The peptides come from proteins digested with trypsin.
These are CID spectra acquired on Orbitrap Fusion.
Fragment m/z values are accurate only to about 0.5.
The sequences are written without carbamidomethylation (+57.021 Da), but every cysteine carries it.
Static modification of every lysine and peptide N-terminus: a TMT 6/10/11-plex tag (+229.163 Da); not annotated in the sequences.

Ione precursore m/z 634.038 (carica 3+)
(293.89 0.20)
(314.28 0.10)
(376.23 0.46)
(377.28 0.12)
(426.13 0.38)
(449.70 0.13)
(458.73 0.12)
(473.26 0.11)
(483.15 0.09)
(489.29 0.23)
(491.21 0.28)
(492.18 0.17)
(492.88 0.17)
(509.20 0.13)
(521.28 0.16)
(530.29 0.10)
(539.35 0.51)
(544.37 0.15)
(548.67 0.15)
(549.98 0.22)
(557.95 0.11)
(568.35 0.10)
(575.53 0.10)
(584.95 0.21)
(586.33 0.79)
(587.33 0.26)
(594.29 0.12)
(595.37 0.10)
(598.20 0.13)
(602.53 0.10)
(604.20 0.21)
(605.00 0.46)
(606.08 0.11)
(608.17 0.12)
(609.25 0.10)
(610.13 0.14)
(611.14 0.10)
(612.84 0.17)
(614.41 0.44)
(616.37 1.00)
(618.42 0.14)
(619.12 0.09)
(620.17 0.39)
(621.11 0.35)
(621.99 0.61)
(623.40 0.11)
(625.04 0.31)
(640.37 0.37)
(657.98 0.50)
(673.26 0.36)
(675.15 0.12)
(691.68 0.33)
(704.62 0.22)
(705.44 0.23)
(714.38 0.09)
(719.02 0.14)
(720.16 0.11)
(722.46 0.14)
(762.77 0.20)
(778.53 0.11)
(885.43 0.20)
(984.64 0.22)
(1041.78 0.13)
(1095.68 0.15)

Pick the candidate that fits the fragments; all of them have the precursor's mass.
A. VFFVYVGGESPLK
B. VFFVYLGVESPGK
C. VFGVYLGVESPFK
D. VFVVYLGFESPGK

Which one? A, VFFVYVGGESPLK. Matches (b and y ions) = 11 for A, 5 for B, 2 for C and 3 for D.

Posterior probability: 99%
Ions assigned:
- y1, 376.23
- y2, 489.29
- y3, 586.33
- y3^2+, 293.89
- y4, 673.26
- y7^2+, 458.73
- b3, 623.40
- b4, 722.46
- b5, 885.43
- b6^2+, 492.88
- b7^2+, 521.28
- b8^2+, 549.98
- b9^2+, 614.41
- b10^2+, 657.98
- b12^2+, 762.77
- y3-18, 568.35
- y1 isotope, 377.28
- y3 isotope, 587.33